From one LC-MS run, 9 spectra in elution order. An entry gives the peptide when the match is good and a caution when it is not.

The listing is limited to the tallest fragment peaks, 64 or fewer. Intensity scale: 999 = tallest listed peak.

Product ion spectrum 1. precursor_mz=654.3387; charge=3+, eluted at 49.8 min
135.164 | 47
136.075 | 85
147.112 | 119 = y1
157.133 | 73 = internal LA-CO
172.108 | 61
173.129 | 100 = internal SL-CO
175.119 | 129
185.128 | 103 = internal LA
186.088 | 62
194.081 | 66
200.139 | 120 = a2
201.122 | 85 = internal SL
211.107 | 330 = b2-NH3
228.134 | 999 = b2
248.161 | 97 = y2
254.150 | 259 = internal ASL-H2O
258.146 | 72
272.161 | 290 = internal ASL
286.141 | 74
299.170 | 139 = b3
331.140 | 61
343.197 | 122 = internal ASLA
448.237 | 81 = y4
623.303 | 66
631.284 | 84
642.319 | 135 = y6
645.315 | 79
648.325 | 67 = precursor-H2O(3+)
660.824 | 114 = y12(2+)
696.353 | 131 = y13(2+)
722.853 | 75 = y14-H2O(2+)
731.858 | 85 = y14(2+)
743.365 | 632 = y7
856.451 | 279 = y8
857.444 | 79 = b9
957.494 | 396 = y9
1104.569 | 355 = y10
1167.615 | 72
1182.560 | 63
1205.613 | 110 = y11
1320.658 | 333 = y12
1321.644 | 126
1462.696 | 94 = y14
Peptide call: VQASLAAN[+0.9840]TFTITGHAETK (0.99)
PTMs: deamidation on N8 | Elemental formula: C85H137N23O30 | Calculated monoisotopic mass: 1959.9902 Da | Protein's organism: Homo sapiens

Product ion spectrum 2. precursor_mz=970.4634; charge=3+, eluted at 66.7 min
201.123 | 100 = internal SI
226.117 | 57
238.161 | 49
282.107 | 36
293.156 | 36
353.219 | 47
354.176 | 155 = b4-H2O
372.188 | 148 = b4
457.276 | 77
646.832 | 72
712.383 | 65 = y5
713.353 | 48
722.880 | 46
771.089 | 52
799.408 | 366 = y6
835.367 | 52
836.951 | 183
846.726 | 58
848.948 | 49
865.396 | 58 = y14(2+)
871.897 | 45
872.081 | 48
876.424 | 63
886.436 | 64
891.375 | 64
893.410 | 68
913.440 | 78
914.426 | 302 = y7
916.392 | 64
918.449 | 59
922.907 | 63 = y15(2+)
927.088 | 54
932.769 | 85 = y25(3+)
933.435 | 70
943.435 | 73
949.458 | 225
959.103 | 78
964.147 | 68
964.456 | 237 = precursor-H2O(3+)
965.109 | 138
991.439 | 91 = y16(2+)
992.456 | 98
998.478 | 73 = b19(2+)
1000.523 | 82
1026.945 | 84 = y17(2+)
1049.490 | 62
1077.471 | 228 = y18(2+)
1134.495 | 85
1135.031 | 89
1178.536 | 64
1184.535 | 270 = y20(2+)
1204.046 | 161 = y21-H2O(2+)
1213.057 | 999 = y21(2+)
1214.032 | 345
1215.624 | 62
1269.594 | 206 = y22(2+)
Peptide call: LGNSIGTLTAHDRDEENTAN[+0.9840]SFLNYR (0.85)
PTMs: deamidation on N20 | Elemental formula: C122H189N37O46 | Calculated monoisotopic mass: 2908.3587 Da | Protein's organism: Homo sapiens

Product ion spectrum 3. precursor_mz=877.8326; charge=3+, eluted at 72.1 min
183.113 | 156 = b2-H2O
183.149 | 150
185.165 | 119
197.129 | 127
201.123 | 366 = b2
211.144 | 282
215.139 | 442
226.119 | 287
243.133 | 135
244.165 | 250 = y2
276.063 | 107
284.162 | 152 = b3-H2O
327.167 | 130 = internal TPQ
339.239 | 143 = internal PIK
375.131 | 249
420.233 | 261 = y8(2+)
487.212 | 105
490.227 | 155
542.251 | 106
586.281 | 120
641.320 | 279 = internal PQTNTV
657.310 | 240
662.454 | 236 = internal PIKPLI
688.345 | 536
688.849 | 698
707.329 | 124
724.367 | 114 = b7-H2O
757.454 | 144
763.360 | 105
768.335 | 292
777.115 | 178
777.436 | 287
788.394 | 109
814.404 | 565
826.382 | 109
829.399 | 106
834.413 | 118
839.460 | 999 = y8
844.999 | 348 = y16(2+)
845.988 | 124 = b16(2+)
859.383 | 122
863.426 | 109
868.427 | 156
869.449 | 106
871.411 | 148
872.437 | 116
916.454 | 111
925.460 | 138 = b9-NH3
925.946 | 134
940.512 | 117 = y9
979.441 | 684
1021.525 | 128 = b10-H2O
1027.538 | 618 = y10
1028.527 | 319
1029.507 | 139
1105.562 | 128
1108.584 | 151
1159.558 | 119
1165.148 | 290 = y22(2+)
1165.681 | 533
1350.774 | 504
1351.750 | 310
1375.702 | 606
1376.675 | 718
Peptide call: ISTPQTNTVPIKPLISTPPVSSQPK at M+1 (0.90)
PTMs: none | Elemental formula: C118H200N30O37 | Calculated monoisotopic mass: 2629.4691 Da | Protein's organism: Homo sapiens

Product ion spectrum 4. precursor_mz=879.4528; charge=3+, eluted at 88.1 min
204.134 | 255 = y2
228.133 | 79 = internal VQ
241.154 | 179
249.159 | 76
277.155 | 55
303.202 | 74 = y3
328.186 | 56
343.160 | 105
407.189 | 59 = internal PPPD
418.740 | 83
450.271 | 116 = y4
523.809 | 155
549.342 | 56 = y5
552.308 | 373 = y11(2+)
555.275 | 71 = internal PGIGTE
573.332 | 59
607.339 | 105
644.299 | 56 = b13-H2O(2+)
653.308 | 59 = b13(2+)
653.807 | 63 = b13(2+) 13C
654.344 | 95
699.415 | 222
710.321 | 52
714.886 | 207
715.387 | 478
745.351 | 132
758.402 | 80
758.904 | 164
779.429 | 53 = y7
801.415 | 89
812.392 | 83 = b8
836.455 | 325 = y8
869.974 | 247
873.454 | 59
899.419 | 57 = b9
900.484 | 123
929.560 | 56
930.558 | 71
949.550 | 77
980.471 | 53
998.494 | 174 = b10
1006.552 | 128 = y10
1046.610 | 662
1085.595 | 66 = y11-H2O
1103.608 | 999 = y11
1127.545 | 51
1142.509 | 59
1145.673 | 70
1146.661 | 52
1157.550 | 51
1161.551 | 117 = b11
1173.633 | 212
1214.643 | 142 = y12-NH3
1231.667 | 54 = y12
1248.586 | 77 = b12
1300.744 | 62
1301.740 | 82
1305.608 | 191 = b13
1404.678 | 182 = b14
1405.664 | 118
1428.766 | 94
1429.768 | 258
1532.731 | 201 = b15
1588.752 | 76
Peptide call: KYGGPPPDSVYSGVQPGIGTEVFVGK at M+1 (0.90)
PTMs: none | Elemental formula: C121H183N29O37 | Calculated monoisotopic mass: 2634.3330 Da | Protein's organism: Homo sapiens

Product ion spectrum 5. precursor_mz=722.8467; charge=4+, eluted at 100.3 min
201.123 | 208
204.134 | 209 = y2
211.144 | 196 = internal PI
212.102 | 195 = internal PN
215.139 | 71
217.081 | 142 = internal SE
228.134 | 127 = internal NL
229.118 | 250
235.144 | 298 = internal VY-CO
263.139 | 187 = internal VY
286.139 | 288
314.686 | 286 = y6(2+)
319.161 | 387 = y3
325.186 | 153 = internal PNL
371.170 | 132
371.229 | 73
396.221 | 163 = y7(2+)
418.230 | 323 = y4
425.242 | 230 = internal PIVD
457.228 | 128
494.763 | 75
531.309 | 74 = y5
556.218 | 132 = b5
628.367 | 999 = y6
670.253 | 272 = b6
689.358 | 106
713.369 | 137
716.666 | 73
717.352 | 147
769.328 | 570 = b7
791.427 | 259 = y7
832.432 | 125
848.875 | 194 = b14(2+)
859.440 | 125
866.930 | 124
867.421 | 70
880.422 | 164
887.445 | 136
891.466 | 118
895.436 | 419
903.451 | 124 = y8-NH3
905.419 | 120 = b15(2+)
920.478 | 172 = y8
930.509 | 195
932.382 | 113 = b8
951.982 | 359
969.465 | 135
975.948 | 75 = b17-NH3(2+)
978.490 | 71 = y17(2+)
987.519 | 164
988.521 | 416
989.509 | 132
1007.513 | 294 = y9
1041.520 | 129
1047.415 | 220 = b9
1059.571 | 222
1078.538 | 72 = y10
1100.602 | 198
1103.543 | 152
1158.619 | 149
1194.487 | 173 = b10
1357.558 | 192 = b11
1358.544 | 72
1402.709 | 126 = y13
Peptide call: GTHMENVYDFYKPNLASEYPIVDGK at M+1 (0.90)
PTMs: none | Elemental formula: C131H191N31O41S | Calculated monoisotopic mass: 2886.3534 Da | Protein's organism: Homo sapiens

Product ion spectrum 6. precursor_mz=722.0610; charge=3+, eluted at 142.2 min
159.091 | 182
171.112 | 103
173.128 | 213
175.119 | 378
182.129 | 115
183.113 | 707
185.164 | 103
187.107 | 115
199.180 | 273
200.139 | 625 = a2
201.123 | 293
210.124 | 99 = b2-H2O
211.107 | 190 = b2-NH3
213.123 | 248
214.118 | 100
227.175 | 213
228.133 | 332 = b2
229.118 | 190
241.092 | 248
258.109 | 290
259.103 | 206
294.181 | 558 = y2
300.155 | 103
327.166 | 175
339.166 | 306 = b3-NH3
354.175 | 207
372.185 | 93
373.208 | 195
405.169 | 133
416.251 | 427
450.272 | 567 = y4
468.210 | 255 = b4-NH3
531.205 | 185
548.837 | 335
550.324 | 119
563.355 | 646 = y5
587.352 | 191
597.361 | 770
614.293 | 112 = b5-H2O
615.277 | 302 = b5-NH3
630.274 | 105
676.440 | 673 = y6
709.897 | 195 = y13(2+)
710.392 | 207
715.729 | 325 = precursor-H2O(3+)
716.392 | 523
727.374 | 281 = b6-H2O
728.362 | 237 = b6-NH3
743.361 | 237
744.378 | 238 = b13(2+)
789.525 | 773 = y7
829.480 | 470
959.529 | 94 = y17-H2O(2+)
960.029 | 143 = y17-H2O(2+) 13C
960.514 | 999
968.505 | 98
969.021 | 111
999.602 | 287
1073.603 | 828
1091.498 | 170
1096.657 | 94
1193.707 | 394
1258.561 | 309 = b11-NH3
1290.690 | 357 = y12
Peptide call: QVQEFLKDGDDVIIIGVFK at M+1 (0.90)
PTMs: none | Elemental formula: C100H159N23O30 | Calculated monoisotopic mass: 2162.1623 Da | Protein's organism: Homo sapiens

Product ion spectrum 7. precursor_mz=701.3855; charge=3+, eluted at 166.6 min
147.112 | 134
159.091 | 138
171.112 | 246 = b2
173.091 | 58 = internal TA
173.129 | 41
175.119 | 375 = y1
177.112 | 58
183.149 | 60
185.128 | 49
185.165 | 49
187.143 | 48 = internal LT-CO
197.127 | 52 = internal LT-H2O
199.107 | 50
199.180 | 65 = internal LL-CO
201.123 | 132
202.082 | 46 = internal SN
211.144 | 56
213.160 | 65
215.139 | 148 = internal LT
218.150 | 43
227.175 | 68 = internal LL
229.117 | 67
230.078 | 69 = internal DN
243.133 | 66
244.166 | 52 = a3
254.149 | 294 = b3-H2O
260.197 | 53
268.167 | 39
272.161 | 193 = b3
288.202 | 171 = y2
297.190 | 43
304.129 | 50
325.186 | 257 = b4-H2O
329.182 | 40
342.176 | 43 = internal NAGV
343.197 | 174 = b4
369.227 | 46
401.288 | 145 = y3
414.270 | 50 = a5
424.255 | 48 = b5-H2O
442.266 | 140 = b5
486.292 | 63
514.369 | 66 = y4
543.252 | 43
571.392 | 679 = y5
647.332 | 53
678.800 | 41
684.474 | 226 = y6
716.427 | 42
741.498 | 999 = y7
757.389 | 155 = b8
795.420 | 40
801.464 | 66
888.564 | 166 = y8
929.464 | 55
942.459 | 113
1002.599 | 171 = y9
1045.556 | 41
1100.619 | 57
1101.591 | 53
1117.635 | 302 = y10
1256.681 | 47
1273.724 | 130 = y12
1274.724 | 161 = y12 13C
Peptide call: GLTAVSNNAGVDNFGLGLLLR at M+1 (0.90)
PTMs: none | Elemental formula: C92H153N27O29 | Calculated monoisotopic mass: 2100.1328 Da | Protein's organism: Homo sapiens

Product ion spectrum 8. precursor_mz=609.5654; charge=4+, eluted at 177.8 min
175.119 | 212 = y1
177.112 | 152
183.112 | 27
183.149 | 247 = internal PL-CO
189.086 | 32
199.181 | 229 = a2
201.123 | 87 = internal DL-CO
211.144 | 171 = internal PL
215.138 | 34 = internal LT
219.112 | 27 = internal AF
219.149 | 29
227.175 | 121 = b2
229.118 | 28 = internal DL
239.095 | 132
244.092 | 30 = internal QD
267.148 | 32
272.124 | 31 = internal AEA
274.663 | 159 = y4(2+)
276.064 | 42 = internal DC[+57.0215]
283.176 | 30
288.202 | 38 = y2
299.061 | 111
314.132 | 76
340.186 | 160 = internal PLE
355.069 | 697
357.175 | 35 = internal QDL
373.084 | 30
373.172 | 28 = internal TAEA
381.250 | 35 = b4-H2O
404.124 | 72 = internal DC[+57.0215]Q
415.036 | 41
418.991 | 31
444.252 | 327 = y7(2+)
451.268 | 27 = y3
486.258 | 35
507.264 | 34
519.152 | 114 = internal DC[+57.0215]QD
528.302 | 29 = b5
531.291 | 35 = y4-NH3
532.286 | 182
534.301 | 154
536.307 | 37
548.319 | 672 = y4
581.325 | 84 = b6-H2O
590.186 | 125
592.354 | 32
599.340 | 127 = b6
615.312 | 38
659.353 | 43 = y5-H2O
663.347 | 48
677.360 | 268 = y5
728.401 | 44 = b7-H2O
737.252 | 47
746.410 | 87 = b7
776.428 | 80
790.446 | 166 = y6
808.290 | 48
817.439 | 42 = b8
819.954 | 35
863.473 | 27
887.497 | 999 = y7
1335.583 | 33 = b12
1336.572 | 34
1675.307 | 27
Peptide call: LLTAEAFADC[+57.0215]QDLVPLEPYLR at M+1 (0.90)
PTMs: carbamidomethylation on C10 | Elemental formula: C110H172N26O34S | Calculated monoisotopic mass: 2433.2250 Da | Protein's organism: Homo sapiens

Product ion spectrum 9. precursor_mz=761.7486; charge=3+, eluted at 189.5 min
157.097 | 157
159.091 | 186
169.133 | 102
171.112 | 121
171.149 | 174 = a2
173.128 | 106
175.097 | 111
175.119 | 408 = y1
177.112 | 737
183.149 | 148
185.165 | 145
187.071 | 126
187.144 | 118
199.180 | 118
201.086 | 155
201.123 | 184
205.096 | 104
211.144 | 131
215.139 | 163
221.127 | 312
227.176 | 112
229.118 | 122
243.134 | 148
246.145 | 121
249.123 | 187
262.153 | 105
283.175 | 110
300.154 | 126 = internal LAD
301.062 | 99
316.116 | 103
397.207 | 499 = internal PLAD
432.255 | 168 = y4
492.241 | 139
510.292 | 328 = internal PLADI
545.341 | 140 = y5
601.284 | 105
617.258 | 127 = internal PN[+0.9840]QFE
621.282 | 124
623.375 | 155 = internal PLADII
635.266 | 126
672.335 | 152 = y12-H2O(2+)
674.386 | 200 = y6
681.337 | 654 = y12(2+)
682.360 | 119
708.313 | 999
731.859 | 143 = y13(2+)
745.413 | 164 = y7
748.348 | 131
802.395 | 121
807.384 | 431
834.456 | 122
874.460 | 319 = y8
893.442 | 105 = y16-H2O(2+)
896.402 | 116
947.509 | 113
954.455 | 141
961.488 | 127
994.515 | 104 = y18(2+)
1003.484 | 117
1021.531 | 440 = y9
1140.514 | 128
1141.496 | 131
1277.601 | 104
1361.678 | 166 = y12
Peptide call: VVPLADIITPN[+0.9840]QFEAELLSGR (0.60); VVPLADIITPNQ[+0.9840]FEAELLSGR (0.35)
Too few site-determining ions to place the modification firmly.
Protein's organism: Homo sapiens

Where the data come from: Organism(s): Homo sapiens. Conditions of this sample: material: colon mucosal biopsy (sigmoid colon); clinical group: healthy; treatment: formalin-fixed paraffin-embedded; time: 0 min before stabilization; method: label-free nanoLC-MS/MS, Q Exactive Plus, positive HCD. Digested with trypsin. The experiment used HCD for fragmentation.